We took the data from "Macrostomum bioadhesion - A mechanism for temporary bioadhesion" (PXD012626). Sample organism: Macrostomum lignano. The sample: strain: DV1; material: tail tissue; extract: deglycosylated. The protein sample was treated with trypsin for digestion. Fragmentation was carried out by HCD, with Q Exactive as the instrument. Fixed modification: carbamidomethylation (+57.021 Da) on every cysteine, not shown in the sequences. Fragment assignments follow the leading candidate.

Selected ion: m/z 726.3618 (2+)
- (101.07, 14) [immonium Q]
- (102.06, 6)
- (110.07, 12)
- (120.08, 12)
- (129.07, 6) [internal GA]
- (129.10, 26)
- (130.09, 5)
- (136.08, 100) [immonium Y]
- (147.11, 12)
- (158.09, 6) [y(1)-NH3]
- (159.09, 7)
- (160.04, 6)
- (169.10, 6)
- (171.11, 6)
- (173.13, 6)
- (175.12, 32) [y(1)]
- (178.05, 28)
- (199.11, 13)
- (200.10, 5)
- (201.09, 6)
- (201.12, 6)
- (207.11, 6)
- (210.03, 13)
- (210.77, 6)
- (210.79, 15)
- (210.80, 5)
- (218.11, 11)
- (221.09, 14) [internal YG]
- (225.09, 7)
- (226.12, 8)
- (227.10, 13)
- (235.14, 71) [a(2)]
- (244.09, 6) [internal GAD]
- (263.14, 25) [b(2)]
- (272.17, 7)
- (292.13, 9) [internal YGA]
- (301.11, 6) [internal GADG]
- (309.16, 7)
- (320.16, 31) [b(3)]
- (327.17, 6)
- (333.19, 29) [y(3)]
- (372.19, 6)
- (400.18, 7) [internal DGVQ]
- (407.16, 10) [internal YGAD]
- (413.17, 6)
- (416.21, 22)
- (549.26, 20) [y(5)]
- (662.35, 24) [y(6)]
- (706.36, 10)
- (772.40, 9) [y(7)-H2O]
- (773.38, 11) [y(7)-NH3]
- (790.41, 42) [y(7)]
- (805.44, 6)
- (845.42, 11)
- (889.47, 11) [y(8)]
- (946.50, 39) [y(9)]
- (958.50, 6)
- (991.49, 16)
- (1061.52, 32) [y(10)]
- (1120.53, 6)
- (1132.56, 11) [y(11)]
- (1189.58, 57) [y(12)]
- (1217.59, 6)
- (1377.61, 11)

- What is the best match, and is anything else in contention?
  VYGADGVQLTDSAR - confident